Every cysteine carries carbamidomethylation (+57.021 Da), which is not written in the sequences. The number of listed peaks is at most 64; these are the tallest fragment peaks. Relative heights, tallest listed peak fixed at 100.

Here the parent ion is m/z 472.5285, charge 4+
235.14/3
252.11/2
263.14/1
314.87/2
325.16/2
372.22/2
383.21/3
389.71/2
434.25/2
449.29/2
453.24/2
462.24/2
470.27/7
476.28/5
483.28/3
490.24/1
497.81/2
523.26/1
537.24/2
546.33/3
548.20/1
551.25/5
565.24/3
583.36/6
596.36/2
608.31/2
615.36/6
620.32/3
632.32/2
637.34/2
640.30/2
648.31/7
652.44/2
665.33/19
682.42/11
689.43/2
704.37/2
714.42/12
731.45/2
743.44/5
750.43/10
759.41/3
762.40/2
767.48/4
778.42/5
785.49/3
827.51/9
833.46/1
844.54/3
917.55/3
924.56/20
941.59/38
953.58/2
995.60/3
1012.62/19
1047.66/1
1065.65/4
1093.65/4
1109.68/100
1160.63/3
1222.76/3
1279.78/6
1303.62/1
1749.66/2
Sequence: unknown
Observed mass: 1886.085 Da

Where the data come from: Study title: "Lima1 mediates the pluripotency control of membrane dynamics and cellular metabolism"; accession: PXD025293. The sample originates from Mus musculus. Sample conditions: treatment: proximity-dependent biotinylation of Lima1 interactors; extract: anti-biotin antibody enrichment of biotinylated peptides. enzyme=trypsin. The instrument was timsTOF Pro. The software merged each recognised isotope cluster into one peak at charge 1.